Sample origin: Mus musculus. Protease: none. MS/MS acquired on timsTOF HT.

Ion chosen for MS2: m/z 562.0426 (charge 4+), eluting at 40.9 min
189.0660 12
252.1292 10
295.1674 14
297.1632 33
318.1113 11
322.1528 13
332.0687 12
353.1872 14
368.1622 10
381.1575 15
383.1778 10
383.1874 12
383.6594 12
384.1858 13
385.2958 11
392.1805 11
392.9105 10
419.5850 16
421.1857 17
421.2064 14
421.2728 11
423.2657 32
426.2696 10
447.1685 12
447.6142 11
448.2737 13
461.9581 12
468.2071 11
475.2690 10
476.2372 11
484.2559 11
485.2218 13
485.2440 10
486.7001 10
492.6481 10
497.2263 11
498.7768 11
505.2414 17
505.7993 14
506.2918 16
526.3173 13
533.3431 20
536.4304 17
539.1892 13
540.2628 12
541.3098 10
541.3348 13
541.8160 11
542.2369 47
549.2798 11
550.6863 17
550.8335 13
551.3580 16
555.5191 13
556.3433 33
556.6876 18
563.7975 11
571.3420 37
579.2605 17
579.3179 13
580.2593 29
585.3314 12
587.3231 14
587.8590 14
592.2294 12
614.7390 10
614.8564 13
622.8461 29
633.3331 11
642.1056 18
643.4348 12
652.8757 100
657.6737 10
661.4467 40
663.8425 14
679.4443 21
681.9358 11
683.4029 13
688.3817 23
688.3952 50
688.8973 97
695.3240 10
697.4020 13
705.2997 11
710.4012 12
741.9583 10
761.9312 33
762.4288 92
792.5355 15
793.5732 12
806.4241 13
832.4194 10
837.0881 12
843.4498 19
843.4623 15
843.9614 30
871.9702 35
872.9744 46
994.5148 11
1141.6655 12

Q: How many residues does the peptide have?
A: The peptide is 19 residues long.

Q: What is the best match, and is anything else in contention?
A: GSLGGMGYFAYWYLKKKYI [very strong]

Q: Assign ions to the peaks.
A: 295.1674 [y2], 423.2657 [y3], 551.3580 [y4], 679.4443 [y5], 792.5355 [y6], 1141.6655 [y8], 571.3420 [y8++], 652.8757 [y9++], 688.3952 [y10++], 761.9312 [y11++], 843.4623 [y12++], 871.9702 [y13++], 994.5148 [y16++], 533.3431 [y4-H2O], 485.2218 [b6-H2O], 542.2369 [b7-H2O], 705.2997 [b8-H2O], 368.1622 [GYF internal], 385.2958 [KKK internal], 421.1857 [AYW internal], 843.9614 [y12++ M+1]

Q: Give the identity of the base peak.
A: m/z 652.8757, ion y9++, the last 9 residues (YWYLKKKYI), charge 2+.

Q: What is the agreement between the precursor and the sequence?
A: A theoretical m/z of 562.0433 puts the error at -1.3 ppm.

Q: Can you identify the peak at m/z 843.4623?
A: It is y12++ at m/z 843.4623: the last 12 residues (YFAYWYLKKKYI), charge 2+.